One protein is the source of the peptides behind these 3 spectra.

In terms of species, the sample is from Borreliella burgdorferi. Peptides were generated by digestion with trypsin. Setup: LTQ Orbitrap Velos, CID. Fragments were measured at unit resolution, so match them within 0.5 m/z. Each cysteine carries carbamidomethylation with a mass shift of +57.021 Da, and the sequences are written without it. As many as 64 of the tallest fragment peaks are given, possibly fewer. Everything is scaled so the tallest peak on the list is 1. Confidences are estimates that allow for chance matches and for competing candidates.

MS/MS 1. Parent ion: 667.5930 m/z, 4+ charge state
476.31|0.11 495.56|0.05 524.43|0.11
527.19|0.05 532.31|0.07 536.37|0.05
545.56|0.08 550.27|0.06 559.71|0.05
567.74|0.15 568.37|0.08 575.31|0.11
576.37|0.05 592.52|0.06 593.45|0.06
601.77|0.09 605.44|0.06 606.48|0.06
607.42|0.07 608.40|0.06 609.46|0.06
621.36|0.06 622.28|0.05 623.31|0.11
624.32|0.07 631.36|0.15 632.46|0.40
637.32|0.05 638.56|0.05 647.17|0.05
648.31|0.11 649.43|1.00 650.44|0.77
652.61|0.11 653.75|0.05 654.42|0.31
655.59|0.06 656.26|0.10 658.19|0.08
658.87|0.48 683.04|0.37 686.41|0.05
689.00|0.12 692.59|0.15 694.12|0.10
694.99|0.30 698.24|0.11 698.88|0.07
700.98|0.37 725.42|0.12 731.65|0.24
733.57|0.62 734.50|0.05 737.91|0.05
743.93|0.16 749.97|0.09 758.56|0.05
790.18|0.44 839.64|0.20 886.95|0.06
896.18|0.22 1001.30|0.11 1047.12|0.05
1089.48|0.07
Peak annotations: 476.31 y4, 575.31 y5, 524.43 y9++, 567.74 y10++, 632.46 y11++, 683.04 y12++, 733.57 y13++, 839.64 y15++, 896.18 y16++, 1001.30 y18++, 700.98 y19+++, 749.97 y20+++, 1089.48 b10, 652.61 b12++, 1047.12 b19++, 790.18 y7 or y14++, 576.37 y5 isotope
Candidates, best first:
- EFGSFVPILVLTTESEQSKVDEGR (99%)

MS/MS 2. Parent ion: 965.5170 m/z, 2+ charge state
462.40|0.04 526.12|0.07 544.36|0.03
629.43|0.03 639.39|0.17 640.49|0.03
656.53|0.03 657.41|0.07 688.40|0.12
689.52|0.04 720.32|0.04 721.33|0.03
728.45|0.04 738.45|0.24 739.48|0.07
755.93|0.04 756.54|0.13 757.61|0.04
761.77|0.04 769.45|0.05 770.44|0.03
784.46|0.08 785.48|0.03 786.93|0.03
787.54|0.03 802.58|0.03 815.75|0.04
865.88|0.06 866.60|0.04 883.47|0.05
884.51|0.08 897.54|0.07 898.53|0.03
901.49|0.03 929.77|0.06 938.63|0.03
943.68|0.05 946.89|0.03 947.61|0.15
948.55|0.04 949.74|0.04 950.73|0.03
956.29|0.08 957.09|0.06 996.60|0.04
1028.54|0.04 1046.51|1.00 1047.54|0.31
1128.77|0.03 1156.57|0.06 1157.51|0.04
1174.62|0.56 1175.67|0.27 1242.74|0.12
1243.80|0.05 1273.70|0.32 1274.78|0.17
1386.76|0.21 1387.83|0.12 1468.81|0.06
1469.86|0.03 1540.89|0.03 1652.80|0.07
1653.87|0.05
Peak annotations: 462.40 y4, 688.40 y6, 1046.51 y9, 1174.62 y10, 1273.70 y11, 1386.76 y12, 786.93 y13++, 901.49 y16++, 544.36 b6, 657.41 b7, 756.54 b8, 884.51 b9, 1128.77 b11, 1242.74 b12, 1468.81 b14, 1652.80 b16, 784.46 y7-H2O, 1028.54 y9-H2O, 1156.57 y10-H2O, 639.39 b7-H2O, 738.45 b8-H2O, 866.60 b9-H2O, 629.43 a7, 728.45 a8, 956.29 prec-H2O++, 640.49 b7-H2O isotope, 689.52 y6 isotope, 739.48 b8-H2O isotope, 757.61 b8 isotope, 1047.54 y9 isotope, 1157.51 y10-H2O isotope, 1175.67 y10 isotope, 1243.80 b12 isotope, 1274.78 y11 isotope, 1387.83 y12 isotope, 1469.86 b14 isotope, 1653.87 b16 isotope
Candidates, best first:
- AGATGWLVKPFNPEALMK (99%)

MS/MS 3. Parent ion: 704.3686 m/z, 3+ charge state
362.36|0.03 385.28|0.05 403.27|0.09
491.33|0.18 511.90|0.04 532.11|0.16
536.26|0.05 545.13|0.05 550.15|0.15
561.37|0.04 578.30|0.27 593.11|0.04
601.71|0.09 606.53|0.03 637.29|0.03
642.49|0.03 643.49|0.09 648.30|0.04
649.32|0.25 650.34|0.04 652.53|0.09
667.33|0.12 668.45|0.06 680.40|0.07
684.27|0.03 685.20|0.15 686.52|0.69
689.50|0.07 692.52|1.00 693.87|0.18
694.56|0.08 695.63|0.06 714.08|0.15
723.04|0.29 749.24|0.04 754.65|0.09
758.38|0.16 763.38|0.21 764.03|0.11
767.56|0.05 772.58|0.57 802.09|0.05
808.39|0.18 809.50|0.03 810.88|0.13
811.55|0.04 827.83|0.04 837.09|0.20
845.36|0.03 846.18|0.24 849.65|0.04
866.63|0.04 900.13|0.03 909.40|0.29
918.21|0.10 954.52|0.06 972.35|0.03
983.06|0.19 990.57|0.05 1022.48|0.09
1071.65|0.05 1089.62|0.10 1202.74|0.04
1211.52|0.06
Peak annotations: 362.36 y3, 491.33 y4, 578.30 y5, 808.39 y7, 909.40 y8, 1022.48 y9, 511.90 y9++, 723.04 y13++, 772.58 y14++, 846.18 y15++, 918.21 y17++, 667.33 b6, 990.57 b9, 1089.62 b10, 1202.74 b11, 601.71 b11++, 652.53 b12++, 767.56 b14++, 810.88 b15++, 714.08 y13-H2O++, 837.09 y15-H2O++, 403.27 b4-H2O, 550.15 b5-H2O, 649.32 b6-H2O, 1071.65 b10-H2O, 643.49 b12-H2O++, 693.87 b13-H2O++, 758.38 b14-H2O++, 650.34 b6-H2O isotope, 668.45 b6 isotope, 809.50 y7 isotope
Candidates, best first:
- EFGSFVPILVLTTESEQSK (99%)

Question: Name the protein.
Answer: Uncharacterized protein BB0570 (BB0570, Q0MYS3).

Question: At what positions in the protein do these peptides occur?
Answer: EFGSFVPILVLTTESEQSK (76-94), EFGSFVPILVLTTESEQSKVDEGR (76-99), AGATGWLVKPFNPEALMK (101-118).

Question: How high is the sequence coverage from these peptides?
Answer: 34% coverage, from 42 of 124 residues.